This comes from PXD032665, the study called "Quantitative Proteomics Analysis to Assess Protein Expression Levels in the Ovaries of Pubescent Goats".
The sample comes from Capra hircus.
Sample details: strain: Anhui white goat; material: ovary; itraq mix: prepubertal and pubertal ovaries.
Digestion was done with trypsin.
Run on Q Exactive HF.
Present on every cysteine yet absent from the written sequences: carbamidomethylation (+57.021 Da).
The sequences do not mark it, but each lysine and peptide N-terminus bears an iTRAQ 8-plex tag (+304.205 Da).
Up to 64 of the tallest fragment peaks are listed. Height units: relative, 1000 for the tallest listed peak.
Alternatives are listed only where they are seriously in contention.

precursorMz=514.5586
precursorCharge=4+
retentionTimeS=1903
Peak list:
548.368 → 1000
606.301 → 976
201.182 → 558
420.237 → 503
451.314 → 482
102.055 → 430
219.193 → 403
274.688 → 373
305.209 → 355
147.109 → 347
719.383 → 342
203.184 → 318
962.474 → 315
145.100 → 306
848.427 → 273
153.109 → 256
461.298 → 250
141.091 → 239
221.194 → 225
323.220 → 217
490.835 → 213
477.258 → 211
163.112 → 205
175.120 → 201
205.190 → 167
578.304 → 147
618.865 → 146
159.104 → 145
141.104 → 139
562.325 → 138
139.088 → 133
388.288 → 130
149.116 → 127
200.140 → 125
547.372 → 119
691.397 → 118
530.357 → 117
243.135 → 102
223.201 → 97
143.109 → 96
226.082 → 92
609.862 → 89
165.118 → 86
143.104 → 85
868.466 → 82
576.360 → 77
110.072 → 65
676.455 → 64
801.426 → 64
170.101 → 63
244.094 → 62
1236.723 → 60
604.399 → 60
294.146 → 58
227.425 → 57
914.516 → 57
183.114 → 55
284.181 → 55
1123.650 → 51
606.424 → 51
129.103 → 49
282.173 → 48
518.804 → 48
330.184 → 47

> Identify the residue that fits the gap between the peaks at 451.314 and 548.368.
They sit 97.054 apart, and that matches proline (P) (residue mass 97.053).

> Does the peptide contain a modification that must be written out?
Yes; deamidation on N1.

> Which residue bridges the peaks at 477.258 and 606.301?
The gap comes to 129.043. The residue that fits is glutamate (E), residue mass 129.043.

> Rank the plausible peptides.
N(+0.98)GELENIKPK
Certainty: very high
Other possibilities: none found

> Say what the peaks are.
m/z 102.055: imm. E
m/z 274.688: y_2++
m/z 305.209: intact tag
m/z 420.237: b_1
m/z 451.314: y_1
m/z 477.258: b_2
m/z 490.835: y_3++
m/z 530.357: y_2-H2O
m/z 547.372: y_4++
m/z 548.368: y_2
m/z 578.304: a_3
m/z 604.399: y_5++
m/z 606.301: b_3
m/z 719.383: b_4
m/z 848.427: b_5
m/z 962.474: b_6

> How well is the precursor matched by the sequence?
Computed m/z 514.5608, giving -4.2 ppm error.

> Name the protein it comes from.
Platelet-activating factor acetylhydrolase IB subunit alpha2 (PAFAH1B2, A0A452EKP2), residues 87 to 96.

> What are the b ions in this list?
b1, b2, b3, b4, b5 and b6.

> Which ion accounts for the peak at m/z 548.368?
The peak at m/z 548.368 is assigned to y_2, which represents the last 2 residues (PK), charge 1+.